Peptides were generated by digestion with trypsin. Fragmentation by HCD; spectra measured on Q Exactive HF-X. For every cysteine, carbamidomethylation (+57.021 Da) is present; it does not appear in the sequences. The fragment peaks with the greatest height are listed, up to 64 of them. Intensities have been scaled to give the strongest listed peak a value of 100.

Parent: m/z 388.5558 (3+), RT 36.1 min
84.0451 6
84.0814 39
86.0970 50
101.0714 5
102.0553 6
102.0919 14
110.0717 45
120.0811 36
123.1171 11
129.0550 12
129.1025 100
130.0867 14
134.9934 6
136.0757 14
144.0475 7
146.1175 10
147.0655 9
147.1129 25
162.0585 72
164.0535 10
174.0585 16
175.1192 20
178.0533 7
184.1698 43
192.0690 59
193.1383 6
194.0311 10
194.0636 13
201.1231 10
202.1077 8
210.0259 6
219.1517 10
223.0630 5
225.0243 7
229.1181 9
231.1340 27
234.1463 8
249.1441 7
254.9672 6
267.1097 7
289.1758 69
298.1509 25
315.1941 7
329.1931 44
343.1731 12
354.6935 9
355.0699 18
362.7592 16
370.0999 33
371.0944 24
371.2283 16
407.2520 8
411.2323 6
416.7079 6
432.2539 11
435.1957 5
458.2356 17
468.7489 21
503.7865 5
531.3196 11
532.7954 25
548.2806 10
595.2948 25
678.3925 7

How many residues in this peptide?
Length: 10 residues.

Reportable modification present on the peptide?
Modifications to report: none.

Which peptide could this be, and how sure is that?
{"VKDLIHEPGR": 0.99}

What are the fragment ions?
175.1192 y1; 329.1931 y3; 458.2356 y4; 595.2948 y5; 298.1509 y5²⁺; 354.6935 y6²⁺; 411.2323 y7²⁺; 468.7489 y8²⁺; 532.7954 y9²⁺; 84.0451 immonium E-H2O; 84.0814 immonium K-NH3; 86.0970 immonium L/I; 102.0553 immonium E; 110.0717 immonium H

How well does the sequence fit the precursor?
A theoretical m/z of 388.5559 puts the error at -0.2 ppm.

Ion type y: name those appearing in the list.
y1, y3, y4, y5, y6, y7, y8 and y9.